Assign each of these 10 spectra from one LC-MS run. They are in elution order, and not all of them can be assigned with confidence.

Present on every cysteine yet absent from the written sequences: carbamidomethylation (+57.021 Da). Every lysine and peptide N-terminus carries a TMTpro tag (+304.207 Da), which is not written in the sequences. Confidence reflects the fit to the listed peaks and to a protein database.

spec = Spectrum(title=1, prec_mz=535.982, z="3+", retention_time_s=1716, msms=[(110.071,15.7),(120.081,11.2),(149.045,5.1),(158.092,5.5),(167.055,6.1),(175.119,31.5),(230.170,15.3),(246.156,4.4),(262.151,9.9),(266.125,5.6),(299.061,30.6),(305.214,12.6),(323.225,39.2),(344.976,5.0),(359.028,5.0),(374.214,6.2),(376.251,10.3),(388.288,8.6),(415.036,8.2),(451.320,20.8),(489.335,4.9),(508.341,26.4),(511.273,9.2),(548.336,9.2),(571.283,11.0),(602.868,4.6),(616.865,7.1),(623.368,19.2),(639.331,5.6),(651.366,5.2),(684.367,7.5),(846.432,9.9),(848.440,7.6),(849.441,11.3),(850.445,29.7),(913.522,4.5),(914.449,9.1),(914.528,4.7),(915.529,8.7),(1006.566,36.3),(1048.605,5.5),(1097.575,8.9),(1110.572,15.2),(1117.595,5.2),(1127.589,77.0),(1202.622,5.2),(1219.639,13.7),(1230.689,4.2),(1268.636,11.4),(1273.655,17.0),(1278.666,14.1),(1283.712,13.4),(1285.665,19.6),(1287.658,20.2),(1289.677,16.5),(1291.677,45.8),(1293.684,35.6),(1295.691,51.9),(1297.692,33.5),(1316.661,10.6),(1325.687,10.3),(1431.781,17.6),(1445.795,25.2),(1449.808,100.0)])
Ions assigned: -
Candidate sequences: unidentified

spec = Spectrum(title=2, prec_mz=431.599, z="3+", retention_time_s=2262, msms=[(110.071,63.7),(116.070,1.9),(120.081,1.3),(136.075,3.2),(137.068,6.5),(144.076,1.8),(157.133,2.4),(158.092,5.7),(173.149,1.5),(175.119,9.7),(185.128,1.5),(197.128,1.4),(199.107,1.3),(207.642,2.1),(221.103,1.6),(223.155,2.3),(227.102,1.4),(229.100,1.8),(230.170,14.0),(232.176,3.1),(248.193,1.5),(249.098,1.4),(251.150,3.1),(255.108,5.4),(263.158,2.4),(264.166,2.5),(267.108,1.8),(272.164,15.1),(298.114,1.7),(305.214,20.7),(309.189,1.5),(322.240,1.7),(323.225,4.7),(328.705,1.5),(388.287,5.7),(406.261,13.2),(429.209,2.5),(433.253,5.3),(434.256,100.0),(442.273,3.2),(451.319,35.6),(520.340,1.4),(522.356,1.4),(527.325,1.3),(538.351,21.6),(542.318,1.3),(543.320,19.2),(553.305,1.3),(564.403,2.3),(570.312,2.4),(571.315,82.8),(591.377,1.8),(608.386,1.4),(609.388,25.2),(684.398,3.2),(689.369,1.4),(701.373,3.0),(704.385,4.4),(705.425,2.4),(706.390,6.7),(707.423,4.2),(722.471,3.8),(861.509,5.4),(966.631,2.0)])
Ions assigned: -
Candidate sequences: no reliable match

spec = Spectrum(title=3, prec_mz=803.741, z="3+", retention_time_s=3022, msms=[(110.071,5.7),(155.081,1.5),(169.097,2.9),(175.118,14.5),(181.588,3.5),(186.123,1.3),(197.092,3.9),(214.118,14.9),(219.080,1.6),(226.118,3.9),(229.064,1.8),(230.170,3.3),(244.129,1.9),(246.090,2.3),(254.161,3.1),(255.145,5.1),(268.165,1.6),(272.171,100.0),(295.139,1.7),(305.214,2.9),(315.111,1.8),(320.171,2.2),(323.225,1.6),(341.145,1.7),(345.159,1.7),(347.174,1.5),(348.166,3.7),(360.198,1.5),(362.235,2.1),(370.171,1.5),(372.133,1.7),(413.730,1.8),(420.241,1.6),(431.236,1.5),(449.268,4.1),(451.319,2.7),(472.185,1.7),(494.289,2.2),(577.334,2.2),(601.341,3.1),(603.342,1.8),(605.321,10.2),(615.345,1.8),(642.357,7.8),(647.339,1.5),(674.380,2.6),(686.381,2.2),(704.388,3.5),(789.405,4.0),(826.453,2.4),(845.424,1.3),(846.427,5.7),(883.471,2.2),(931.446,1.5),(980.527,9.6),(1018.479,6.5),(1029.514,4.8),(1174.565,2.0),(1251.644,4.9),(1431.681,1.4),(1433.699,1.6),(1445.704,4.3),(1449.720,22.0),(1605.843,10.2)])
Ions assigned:
175.12,y1
226.12,int. PGA
305.21,cleaved tag
341.15,int. PGAD
360.20,y3
362.24,b1
413.73,y8^2
431.24,y4
449.27,b2
601.34,y6
603.34,b4
674.38,b5
789.41,b6
826.45,y8
846.43,b7
883.47,y9
980.53,y10
1251.64,y13
Candidate sequences: {"GSPGADGPAGSP(ox)GTPGPQGIAGQR": "favoured"}

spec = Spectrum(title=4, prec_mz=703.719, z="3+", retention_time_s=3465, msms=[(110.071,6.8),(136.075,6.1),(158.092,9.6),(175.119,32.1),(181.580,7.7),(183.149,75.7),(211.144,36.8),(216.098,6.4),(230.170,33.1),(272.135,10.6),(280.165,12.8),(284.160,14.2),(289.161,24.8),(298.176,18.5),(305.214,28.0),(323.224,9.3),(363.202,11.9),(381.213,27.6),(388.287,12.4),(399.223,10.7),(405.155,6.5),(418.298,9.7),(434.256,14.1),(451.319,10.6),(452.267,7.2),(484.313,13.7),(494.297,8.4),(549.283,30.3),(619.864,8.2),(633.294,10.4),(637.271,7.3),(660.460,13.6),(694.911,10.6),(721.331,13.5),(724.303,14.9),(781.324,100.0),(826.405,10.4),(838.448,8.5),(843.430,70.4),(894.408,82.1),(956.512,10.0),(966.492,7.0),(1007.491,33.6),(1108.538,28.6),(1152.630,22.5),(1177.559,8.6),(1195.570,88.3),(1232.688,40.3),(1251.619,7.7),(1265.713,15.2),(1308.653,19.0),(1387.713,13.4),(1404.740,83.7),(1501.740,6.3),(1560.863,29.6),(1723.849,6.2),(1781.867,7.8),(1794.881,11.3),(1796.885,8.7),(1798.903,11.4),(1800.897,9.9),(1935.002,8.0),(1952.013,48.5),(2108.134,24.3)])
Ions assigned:
158.09,y1-NH3
175.12,y1
272.14,y2-NH3
289.16,y2
305.21,cleaved tag
434.26,b1
549.28,b2
633.29,y5
694.91,y9^2
721.33,b4
826.41,y7-NH3
838.45,y12^2
843.43,y7
956.51,y8
1560.86,y11
Candidate sequences: {"EN(deam)GDKIPITNENR": "secure"}

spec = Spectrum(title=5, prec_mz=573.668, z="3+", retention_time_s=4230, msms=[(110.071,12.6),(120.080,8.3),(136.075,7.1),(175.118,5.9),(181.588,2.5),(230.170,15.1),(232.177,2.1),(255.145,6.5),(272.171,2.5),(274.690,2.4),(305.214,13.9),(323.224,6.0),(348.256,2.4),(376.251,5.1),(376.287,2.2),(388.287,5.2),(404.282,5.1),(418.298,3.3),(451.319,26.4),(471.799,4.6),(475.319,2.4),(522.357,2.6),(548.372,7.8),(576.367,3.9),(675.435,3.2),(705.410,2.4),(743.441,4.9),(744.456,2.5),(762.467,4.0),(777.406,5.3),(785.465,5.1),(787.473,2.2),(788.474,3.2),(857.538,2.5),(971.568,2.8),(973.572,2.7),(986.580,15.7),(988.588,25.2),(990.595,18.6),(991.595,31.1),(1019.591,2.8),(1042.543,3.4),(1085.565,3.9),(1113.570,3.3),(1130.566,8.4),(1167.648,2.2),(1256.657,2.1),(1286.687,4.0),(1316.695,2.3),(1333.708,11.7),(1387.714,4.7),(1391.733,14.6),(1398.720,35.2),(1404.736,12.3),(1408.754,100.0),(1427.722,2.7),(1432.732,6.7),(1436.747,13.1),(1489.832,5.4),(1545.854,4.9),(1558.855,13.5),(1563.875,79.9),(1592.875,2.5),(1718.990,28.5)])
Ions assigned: -
Candidate sequences: no reliable match

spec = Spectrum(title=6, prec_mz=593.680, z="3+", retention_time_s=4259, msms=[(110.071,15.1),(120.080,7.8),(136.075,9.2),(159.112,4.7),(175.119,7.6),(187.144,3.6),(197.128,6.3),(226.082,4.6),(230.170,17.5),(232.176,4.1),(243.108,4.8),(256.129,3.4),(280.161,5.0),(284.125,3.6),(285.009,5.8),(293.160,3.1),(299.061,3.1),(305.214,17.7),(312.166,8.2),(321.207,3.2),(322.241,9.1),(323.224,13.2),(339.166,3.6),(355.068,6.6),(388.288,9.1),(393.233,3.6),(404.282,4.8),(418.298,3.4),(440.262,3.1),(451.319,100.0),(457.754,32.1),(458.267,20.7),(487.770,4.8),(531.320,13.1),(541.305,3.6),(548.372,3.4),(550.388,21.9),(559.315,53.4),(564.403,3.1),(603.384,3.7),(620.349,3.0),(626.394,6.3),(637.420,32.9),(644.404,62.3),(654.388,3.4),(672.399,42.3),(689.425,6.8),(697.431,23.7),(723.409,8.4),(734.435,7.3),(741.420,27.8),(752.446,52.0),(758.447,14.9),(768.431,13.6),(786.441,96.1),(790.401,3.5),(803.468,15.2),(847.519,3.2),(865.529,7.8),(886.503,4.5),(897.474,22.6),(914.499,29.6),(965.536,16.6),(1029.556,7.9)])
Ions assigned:
110.07,immonium H
243.11,int. NQ
280.16,b2^2
305.21,cleaved tag
451.32,y1
457.75,b5^2
458.27,b1
531.32,a2
541.31,b2-H2O
550.39,y2
559.32,b2
637.42,y3
644.40,a3
654.39,b3-H2O
672.40,b3
734.44,y4-H2O
752.45,y4
758.45,a4
768.43,b4-H2O
786.44,b4
847.52,y5-H2O
865.53,y5
886.50,a5
897.47,b5-NH3
914.50,b5
Candidate sequences: {"H(ox)TLNQIDSVK": "probable"}

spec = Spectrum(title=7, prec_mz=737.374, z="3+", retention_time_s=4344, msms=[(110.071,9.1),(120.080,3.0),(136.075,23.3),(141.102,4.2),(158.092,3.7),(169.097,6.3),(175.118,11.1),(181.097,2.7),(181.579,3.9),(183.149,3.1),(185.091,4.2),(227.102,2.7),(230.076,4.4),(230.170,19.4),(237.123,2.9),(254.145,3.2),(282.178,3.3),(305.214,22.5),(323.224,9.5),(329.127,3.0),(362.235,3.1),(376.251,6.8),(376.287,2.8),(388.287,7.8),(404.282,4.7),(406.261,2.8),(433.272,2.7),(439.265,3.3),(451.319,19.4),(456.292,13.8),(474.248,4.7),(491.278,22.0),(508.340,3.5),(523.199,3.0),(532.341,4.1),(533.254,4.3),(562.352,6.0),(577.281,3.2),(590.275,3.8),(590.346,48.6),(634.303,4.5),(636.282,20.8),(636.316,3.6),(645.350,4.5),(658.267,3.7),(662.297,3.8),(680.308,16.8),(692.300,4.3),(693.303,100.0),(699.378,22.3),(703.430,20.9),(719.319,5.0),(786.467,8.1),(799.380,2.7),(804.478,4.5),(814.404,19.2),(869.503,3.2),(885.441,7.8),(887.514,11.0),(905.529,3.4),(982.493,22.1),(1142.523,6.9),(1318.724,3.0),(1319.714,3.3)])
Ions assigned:
136.08,immonium Y
141.10,int. PA-CO
158.09,y1-NH3
169.10,int. PA
175.12,y1
227.10,int. EP
230.08,int. N(deam)N
305.21,cleaved tag
329.13,int. CPA
362.24,b1
439.27,y4-NH3
456.29,y4
491.28,b2
562.35,a3
590.35,b3
699.38,y6
703.43,b4
786.47,b5-H2O
804.48,b5
814.40,y7
885.44,y8
887.51,b6-H2O
905.53,b6
982.49,y9
1142.52,y10
Candidate sequences: {"GEVITTYCPAN(deam)NEPIAR": "secure"}

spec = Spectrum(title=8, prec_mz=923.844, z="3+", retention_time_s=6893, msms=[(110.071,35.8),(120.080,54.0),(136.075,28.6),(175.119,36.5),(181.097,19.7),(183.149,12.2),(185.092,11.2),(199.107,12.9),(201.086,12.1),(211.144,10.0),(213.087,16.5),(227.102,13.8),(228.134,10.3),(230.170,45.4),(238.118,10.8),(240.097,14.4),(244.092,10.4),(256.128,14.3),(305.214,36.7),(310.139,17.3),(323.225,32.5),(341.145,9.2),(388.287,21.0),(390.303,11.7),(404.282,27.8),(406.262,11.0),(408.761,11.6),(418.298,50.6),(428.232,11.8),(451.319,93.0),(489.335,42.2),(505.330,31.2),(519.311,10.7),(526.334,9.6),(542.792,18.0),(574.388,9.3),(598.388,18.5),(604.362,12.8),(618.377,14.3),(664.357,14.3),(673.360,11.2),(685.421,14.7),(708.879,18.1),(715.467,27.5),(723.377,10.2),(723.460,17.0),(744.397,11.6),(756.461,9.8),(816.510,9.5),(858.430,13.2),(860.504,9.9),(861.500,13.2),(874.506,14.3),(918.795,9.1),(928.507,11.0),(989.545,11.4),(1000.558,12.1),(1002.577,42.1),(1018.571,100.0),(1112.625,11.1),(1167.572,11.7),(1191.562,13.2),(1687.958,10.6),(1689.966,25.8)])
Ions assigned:
120.08,immonium F
228.13,int. AVG
305.21,cleaved tag
390.30,a1
418.30,b1
451.32,y1
489.34,b2
574.39,a3
598.39,y2
685.42,y3
715.47,b4
756.46,y4
816.51,b5
1000.56,b7-H2O
1018.57,b7
1112.63,y8
Candidate sequences: {"LAP(ox)ITSDPTEAAAVGAVEASFK": "uncertain"}

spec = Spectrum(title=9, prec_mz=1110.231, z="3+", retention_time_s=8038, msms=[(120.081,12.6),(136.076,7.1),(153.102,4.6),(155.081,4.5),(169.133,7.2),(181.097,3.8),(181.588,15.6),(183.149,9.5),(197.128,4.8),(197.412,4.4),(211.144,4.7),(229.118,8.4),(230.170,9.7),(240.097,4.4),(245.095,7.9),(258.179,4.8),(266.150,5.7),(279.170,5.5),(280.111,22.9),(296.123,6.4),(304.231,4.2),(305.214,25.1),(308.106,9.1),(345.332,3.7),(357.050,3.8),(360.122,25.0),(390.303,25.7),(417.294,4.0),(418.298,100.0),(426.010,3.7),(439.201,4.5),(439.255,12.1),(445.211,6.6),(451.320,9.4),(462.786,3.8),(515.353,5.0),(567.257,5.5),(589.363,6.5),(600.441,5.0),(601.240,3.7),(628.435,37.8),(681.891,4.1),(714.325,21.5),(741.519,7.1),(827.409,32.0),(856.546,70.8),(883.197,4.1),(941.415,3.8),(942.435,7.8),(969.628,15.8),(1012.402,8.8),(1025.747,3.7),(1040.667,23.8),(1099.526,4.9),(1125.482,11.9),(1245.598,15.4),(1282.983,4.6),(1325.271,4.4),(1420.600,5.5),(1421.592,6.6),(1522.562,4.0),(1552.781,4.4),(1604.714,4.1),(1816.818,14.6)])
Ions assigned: -
Candidate sequences: no reliable match

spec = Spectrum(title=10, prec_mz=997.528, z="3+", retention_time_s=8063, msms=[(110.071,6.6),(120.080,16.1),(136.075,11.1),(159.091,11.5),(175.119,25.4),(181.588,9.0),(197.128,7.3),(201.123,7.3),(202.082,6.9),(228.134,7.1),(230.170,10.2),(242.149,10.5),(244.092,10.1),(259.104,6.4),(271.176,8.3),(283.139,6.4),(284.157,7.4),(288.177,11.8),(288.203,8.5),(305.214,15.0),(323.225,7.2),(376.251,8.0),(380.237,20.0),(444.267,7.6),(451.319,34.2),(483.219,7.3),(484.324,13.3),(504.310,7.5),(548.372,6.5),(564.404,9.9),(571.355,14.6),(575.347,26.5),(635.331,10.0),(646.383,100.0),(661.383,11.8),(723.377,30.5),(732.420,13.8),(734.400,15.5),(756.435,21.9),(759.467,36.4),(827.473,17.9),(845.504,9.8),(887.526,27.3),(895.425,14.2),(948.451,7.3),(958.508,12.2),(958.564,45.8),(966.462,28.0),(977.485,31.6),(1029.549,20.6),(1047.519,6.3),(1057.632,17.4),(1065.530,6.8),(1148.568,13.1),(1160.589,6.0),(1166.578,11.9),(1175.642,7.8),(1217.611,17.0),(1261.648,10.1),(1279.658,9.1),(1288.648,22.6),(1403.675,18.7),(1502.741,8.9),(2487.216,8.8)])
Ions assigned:
242.15,int. AAV
244.09,int. DAG
259.10,int. SGN
305.21,cleaved tag
376.25,b1
504.31,b2
575.35,b3
646.38,b4
759.47,b5
887.53,b6
958.56,b7
1057.63,b8
Candidate sequences: {"AQAALQAVNSVQSGNLALAASAAAVDAGM(ox)": "probable"}

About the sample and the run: The specimen is from Mus musculus. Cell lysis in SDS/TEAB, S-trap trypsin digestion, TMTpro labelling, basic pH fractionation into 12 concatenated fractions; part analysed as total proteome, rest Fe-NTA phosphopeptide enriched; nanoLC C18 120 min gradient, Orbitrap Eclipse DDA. Sample conditions: material: chondrocytes; extract: total protein (unenriched); fraction: 05. Peptides were generated by digestion with trypsin.